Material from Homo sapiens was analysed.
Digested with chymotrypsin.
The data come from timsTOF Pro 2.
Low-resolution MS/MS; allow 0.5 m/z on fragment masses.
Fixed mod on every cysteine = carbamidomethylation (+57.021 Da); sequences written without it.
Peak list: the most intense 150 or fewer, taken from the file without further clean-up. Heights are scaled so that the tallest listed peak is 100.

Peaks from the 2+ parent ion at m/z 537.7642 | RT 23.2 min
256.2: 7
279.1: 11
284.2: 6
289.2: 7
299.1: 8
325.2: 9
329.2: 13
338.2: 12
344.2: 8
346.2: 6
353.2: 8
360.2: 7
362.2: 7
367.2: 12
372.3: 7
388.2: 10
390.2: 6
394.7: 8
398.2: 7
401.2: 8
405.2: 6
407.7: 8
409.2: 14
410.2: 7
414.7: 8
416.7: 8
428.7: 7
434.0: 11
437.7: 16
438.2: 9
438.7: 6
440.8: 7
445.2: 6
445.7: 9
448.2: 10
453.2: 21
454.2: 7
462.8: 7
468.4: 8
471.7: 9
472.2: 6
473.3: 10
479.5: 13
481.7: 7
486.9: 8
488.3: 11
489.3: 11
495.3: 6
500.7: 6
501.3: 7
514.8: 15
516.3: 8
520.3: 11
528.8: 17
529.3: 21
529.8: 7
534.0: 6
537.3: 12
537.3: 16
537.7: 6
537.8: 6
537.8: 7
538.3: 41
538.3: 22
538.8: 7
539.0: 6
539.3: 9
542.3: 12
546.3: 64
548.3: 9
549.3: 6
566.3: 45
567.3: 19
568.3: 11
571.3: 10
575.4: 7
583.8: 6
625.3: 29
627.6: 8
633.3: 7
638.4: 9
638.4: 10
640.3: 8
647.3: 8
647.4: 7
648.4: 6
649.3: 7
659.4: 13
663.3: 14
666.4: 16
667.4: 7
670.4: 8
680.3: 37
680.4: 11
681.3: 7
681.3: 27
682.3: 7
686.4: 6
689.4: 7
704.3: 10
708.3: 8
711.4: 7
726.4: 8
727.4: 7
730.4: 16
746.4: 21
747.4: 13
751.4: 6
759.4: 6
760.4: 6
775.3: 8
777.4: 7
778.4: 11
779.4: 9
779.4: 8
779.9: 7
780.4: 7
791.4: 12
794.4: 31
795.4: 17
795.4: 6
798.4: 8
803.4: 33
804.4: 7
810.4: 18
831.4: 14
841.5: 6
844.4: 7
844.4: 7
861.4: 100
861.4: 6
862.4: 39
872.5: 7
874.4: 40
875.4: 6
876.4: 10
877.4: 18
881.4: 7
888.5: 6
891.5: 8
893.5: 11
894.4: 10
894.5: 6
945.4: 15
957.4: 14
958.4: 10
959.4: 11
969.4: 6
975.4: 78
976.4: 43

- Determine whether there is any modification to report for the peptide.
  None.

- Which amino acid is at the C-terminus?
  Y, tyrosine.

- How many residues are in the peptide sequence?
  9 residues long.

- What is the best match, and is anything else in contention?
  VNDSLHLNY
Posterior probability: 99%

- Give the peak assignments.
    279.1 y2-NH3
  329.2 b3
  398.2 b4-H2O
  409.2 y3
  528.8 parent-H2O^2
  546.3 y4
  649.3 b6-NH3
  659.4 y5
  666.4 b6
  667.4 b6 M+1
  746.4 y6
  747.4 y6 M+1
  844.4 y7-NH3
  861.4 y7
  876.4 b8-NH3
  893.5 b8
  957.4 y8-H2O
  975.4 y8
  976.4 y8 M+1

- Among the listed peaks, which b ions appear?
  b3, b6 and b8.

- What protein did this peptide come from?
  Microtubule-associated protein RP/EB family member 3 (MAPRE3, Q9UPY8), residues 24 to 32.